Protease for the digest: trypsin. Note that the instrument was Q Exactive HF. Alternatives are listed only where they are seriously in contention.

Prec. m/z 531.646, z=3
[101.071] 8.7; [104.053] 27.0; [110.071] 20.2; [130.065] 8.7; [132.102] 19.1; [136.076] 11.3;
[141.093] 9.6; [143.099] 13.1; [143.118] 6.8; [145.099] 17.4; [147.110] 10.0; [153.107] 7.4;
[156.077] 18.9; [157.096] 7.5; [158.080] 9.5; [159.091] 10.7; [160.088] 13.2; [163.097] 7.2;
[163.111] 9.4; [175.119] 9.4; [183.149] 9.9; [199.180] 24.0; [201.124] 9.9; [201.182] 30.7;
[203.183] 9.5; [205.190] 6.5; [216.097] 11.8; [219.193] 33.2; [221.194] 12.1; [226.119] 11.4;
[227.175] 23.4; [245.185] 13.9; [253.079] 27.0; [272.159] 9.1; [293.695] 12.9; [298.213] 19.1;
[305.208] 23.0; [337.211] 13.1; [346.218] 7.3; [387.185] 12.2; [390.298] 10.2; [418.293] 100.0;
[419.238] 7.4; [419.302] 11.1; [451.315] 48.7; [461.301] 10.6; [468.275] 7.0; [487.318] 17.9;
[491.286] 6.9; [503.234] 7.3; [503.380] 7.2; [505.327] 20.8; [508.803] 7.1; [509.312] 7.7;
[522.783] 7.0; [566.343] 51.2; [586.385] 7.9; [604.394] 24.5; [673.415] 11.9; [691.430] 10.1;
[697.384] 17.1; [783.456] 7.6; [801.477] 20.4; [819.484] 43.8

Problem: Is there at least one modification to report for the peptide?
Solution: Yes - an iTRAQ 8-plex tag on K12.

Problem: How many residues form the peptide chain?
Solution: A total of 12 residues.

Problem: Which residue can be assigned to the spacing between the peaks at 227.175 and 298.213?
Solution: The difference is 71.038, which corresponds to alanine (A), residue mass 71.037.

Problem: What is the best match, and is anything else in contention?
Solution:
1. LLAVTGLDLMDK[+304.2054], firm

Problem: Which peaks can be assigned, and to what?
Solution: 104.05 is immonium M, 199.18 is a2, 227.18 is b2, 272.16 is int(AVT), 298.21 is b3, 387.19 is int(TGLD), 451.32 is y1, 566.34 is y2, 697.38 is y3, 783.46 is b8